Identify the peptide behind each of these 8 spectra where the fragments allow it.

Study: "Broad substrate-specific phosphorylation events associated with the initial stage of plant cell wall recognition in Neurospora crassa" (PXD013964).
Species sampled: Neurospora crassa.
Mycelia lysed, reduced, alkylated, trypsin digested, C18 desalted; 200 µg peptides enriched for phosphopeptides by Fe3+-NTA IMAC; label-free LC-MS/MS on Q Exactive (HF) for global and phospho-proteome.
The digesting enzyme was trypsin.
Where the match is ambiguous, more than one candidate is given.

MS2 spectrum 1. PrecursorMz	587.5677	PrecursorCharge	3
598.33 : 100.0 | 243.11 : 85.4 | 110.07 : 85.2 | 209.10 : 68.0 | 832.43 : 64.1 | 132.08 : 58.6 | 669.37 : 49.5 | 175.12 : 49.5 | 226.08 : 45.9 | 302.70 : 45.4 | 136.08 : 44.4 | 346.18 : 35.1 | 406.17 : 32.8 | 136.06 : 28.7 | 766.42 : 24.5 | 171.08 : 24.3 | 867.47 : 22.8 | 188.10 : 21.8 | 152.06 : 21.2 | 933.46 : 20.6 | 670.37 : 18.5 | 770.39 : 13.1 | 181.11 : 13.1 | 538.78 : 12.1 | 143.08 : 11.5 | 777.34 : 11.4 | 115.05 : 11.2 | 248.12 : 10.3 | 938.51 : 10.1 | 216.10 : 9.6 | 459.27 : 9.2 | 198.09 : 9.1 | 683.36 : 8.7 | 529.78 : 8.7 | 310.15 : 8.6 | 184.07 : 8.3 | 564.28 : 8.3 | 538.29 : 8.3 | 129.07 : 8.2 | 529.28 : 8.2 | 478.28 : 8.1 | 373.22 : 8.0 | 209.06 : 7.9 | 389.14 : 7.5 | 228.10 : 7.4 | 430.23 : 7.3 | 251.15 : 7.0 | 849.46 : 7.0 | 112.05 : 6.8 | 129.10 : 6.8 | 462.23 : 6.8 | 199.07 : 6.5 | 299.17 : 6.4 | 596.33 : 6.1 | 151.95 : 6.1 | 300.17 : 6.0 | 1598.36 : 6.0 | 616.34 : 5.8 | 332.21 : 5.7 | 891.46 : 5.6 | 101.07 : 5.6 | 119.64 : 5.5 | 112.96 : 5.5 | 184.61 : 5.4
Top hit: NTGDS[Phospho]GSEYSSHIGNR (0.70) or NTGDSGS[Phospho]EYSSHIGNR (0.30)
Too few site-determining ions to place the modification firmly.
Assignments for the first candidate: imm H 110.07; y1 175.12; imm Y 136.08; y3 346.18; a2 188.10; y8 933.46; y7 770.39; b2 216.10; y4 459.27; b2-H2O 198.09; y6 683.36; b2-NH3 199.07; y5 596.33

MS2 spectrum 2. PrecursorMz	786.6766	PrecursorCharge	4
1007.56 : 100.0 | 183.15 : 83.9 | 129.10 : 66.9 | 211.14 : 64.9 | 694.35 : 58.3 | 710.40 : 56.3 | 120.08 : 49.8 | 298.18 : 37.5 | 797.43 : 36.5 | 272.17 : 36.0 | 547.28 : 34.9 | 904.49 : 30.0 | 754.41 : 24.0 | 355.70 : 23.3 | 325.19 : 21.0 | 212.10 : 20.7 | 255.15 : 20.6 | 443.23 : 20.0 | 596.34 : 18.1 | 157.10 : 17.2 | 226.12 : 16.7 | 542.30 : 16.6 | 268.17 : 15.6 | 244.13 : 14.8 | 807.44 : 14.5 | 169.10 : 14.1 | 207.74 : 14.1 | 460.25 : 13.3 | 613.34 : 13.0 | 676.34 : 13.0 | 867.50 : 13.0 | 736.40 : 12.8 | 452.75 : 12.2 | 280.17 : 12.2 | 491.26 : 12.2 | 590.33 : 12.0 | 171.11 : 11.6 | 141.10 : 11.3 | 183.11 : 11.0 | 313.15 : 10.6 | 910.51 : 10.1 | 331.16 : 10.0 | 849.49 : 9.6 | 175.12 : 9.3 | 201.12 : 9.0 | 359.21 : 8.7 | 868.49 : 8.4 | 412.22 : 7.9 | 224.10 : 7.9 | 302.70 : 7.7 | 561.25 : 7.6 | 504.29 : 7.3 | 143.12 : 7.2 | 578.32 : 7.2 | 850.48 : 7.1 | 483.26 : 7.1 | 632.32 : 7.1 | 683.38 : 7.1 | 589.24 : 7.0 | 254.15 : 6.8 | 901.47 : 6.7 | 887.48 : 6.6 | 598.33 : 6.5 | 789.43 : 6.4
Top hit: VATPNISALPLS[Phospho]PGSPGIVTAIPLSPAVGNPR (0.55) or VATPNISALPLSPGS[Phospho]PGIVTAIPLSPAVGNPR (0.35)
Too few site-determining ions to place the modification firmly.
Assignments for the first candidate: y10 1007.56; y7 710.40; int PLS 298.18; y8 797.43; y2 272.17; b8 754.41; y7(2+) 355.70; int PNI 325.19; y2-NH3 255.15; y4 443.23; b6 596.34; y5 542.30; int PGI 268.17; y6 613.34; b9 867.50; b8-H2O 736.40; int PLS-H2O 280.17; b2 171.11; int TPN 313.15; y9 910.51; b9-H2O 849.49; y1 175.12; int PNIS 412.22; y10(2+) 504.29; a2 143.12; b6-H2O 578.32; b5 483.26; b7 683.38; b3-H2O 254.15

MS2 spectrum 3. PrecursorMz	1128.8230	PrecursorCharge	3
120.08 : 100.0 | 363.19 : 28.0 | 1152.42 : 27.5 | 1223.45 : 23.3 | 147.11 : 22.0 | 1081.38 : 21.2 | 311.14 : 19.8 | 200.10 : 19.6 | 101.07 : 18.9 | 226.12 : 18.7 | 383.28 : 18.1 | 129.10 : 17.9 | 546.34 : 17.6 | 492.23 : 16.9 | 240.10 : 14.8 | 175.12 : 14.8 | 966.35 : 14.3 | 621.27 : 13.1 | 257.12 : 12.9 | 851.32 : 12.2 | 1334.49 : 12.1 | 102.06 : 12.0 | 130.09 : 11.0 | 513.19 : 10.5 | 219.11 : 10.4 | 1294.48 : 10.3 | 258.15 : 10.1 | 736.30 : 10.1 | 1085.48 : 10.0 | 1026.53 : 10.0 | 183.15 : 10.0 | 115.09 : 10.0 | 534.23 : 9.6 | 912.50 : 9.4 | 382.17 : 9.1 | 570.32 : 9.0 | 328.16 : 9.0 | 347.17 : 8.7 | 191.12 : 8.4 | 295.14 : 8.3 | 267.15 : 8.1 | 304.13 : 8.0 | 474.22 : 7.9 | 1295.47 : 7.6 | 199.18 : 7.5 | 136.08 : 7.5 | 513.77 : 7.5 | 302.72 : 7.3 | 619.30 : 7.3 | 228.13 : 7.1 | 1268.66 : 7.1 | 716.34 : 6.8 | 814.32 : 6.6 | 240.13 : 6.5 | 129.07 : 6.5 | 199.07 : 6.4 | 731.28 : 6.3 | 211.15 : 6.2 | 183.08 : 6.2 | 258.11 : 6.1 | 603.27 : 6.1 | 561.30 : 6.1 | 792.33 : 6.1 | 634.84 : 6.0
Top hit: LIRYPS[Phospho]AENLESSFFAQQAADDDDEESEK (0.99)
Chemical formula: C141H211N36O59P | Order taken from the database: L1-R3, P5-L10, E11-Q18, S27-E28
Assignments: imm F 120.08; y3 363.19; y10 1152.42; y11 1223.45; y1 147.11; y9 1081.38; y5(2+) 311.14; int AQ 200.10; imm Q 101.07; b3 383.28; y1-H2O 129.10; b4 546.34; y4 492.23; y8 966.35; y5 621.27; int QQ 257.12; y7 851.32; y12-NH3 1334.49; imm E 102.06; y1-NH3 130.09; int FA 219.11; y2-H2O 258.15; y6 736.30; b9-H3PO4 1026.53; b8-H3PO4 912.50; int SFF 382.17; b10-H3PO4(2+) 570.32; int AQQ 328.16; int FAQ 347.17; int FA-CO 191.12; int FF 295.14; int FF-CO 267.15; y4-H2O 474.22; a2 199.18; imm Y 136.08; b9-H3PO4(2+) 513.77; b10(2+) 619.30; int NL 228.13; b11-H3PO4 1268.66; y13-H2O(2+) 731.28; int AAD 258.11; y5-H2O 603.27; b11-H3PO4(2+) 634.84

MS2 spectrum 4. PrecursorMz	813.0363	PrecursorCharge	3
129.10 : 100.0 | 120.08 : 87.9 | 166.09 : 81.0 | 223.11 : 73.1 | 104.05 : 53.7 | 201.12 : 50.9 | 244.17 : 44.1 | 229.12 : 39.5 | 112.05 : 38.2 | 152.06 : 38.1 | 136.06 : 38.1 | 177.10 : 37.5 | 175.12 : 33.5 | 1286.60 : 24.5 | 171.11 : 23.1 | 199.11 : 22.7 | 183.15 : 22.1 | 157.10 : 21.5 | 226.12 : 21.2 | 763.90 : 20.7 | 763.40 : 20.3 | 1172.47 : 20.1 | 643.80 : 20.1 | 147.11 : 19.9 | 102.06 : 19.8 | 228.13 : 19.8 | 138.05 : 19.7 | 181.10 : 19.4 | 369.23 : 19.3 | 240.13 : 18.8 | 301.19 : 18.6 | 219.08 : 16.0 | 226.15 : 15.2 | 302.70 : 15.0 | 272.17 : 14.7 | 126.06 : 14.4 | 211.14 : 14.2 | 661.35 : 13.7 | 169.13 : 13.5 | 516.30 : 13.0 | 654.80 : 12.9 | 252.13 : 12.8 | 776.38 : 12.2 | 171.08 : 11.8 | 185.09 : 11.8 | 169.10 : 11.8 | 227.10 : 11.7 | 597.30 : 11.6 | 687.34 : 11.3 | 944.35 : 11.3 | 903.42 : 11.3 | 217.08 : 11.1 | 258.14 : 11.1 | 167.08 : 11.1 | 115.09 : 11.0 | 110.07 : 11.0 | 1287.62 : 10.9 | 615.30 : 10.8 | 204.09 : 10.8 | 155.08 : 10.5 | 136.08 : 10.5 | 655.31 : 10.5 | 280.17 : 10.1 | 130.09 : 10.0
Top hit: VGSSEEGS[Phospho]PLKPSGAATDDRDGPK (0.65) or VGS[Phospho]SEEGSPLKPSGAATDDRDGPK (0.15) or VGSS[Phospho]EEGSPLKPSGAATDDRDGPK (0.10)
Too few site-determining ions to place the modification firmly.
Assignments for the first candidate: a2 129.10; y2 244.17; y13 1286.60; b2 157.10; b3-H2O 226.12; y13(2+) 643.80; y1 147.11; imm E 102.06; y3 301.19; y2-H2O 226.15; y6 687.34; y8 903.42; y1-NH3 130.09

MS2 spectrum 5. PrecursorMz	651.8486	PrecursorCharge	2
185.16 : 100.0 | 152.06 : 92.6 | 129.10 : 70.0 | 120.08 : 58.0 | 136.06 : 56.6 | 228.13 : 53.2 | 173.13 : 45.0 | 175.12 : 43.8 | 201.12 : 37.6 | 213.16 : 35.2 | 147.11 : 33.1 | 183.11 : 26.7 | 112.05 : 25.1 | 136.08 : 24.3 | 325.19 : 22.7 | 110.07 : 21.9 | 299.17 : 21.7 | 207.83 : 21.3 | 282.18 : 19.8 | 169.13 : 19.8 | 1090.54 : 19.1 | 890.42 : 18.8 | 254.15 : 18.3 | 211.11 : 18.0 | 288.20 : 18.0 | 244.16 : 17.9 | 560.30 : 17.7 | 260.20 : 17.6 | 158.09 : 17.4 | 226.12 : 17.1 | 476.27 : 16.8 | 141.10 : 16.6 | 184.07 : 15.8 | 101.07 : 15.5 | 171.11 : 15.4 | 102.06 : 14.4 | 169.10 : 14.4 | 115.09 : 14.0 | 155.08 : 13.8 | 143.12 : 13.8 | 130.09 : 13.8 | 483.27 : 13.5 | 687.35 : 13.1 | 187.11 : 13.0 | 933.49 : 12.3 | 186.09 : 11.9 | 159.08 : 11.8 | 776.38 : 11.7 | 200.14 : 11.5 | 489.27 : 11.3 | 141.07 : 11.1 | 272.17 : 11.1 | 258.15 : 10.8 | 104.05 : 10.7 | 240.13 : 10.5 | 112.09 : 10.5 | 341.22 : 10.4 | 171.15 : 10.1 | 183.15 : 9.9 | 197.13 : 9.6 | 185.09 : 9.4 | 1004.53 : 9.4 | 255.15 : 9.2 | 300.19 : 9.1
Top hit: LNAADAASLSIEK (0.90)
Chemical formula: C55H95N15O21 | Order taken from the database: L1-N2, D5-L9, S10-E12
Assignments: y1-H2O 129.10; b2 228.13; y1 147.11; b3 299.17; b2-NH3 211.11; y4 476.27; imm E 102.06; y1-NH3 130.09; y9 933.49; a2 200.14; y2-H2O 258.15; y10 1004.53
Another precursor seems to contribute: IVSLNSEANDLK (2+), giving b2 213.16; y2 260.20; b3 300.19; y4 489.27; y5 560.30; y7 776.38; y8 890.42; y10 1090.54

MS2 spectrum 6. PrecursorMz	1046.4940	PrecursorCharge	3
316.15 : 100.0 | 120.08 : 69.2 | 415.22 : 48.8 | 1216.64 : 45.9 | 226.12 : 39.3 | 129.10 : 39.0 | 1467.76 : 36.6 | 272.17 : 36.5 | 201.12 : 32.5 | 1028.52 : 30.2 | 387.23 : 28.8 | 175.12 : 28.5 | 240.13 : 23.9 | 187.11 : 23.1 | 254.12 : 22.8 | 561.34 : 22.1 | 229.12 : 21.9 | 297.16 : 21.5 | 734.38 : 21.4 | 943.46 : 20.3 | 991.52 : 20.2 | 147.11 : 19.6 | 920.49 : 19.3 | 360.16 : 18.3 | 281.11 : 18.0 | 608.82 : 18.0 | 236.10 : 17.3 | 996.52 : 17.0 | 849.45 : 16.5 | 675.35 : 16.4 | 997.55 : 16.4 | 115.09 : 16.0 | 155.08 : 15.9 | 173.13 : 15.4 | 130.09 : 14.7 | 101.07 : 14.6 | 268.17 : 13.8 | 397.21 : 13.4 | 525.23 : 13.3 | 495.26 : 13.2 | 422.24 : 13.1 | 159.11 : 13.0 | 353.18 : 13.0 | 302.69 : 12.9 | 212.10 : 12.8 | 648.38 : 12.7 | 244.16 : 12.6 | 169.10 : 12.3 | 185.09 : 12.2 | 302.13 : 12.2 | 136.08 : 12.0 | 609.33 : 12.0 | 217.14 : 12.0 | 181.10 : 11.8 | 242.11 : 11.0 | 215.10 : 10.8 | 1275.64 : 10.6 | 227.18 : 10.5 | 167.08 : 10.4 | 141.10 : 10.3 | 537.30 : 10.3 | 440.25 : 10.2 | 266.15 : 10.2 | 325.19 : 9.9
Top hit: SVDSTAPT[Phospho]PPATQPSSVFAPQAASNSPFGIK (0.40) or SVDSTAPTPPATQPSS[Phospho]VFAPQAASNSPFGIK (0.15) or SVDST[Phospho]APTPPATQPSSVFAPQAASNSPFGIK (0.10) or SVDSTAPTPPAT[Phospho]QPSSVFAPQAASNSPFGIK (0.10)
Too few site-determining ions to place the modification firmly.
Assignments for the first candidate: imm F 120.08; y12 1216.64; y1-H2O 129.10; b2 187.11; y5 561.34; int APQ 297.16; y10 991.52; y1 147.11; y9 920.49; y12(2+) 608.82; y8 849.45; y1-NH3 130.09; imm Q 101.07; int PPATQ 495.26; y3(2+) 159.11; y6 648.38; b2-H2O 169.10; b3 302.13; int PPA 266.15

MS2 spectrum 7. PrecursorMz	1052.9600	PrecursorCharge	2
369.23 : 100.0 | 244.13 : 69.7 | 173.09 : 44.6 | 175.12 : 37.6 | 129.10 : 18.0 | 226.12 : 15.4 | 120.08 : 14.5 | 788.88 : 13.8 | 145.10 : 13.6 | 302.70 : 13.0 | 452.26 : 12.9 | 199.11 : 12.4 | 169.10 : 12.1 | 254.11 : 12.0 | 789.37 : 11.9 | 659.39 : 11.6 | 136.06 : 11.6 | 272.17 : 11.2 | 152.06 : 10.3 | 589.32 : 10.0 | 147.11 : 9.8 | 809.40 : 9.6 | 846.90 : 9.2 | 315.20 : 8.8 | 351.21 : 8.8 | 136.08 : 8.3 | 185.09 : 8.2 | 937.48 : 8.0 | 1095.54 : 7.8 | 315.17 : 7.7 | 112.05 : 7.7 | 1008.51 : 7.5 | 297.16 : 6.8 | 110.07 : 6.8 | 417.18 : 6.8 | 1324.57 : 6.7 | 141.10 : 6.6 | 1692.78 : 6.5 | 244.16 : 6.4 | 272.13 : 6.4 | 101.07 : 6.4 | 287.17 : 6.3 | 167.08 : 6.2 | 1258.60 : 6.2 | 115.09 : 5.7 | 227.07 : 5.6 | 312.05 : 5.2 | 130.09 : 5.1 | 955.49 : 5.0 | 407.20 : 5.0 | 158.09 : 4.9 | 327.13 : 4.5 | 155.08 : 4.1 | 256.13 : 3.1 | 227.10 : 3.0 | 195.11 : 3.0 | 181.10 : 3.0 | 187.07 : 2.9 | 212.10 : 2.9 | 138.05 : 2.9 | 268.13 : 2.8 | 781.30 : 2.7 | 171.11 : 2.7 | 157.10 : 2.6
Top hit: TAAAPSSYYSAQGYHT[Phospho]PPR (0.99)
Chemical formula: C90H130N25O32P | Order taken from the database: T1-A2, P5-T16
Assignments: y3 369.23; b3 244.13; b2 173.09; y1 175.12; b3-H2O 226.12; a2 145.10; y4-H3PO4 452.26; int AP 169.10; int PSS-H2O 254.11; y2 272.17; y5-H3PO4 589.32; y7-H3PO4 809.40; y15-H3PO4(2+) 846.90; y3-H2O 351.21; imm Y 136.08; int PS 185.09; y10-H3PO4 1095.54; b4 315.17; y9-H3PO4 1008.51; b4-H2O 297.16; imm H 110.07; int AP-CO 141.10; y15-H3PO4 1692.78; int PSS 272.13; imm Q 101.07; a4 287.17; int PS-H2O 167.08; y11-H3PO4 1258.60; y1-NH3 158.09; int YY 327.13; b2-H2O 155.08; int APS 256.13; int PP 195.11; int PS-CO 157.10

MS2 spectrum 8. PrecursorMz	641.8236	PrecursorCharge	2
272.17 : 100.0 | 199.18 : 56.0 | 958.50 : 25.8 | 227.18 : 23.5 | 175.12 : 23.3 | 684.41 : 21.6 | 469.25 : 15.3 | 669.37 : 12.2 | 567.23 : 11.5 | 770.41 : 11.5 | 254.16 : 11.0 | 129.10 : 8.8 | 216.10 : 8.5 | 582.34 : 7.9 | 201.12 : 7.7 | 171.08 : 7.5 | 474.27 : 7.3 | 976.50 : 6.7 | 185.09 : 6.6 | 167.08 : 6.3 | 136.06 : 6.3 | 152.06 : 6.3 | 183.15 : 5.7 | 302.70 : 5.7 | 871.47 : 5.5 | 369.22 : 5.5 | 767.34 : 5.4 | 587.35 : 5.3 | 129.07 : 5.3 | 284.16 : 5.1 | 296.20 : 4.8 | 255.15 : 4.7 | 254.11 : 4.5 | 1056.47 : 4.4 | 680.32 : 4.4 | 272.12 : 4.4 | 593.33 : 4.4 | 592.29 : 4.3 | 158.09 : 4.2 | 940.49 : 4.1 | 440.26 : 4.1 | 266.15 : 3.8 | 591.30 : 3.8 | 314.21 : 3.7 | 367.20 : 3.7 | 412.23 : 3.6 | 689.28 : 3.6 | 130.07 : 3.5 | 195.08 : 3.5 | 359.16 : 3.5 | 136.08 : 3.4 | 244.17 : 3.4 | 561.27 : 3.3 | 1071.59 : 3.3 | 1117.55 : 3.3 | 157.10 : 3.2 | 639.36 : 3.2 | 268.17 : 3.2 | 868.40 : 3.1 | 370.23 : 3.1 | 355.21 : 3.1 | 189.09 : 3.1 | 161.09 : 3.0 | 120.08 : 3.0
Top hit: ILSTTSIGGT[Phospho]PR (0.99)
Chemical formula: C51H92N15O21P | Order taken from the database: G8-T10
Assignments: y2 272.17; a2 199.18; y10-H3PO4 958.50; b2 227.18; y1 175.12; y5-H3PO4 469.25; y7-H3PO4 669.37; y5 567.23; y8-H3PO4 770.41; y2-H2O 254.16; y6-H3PO4 582.34; int LS 201.12; int ST-H2O 171.08; y9-H3PO4 871.47; y7 767.34; b3-H2O 296.20; y2-NH3 255.15; y10 1056.47; y6 680.32; y1-NH3 158.09; b3 314.21; y4-H3PO4 412.23; y11-H3PO4 1071.59; y8 868.40; y3-H3PO4 355.21; int ST 189.09; int ST-CO 161.09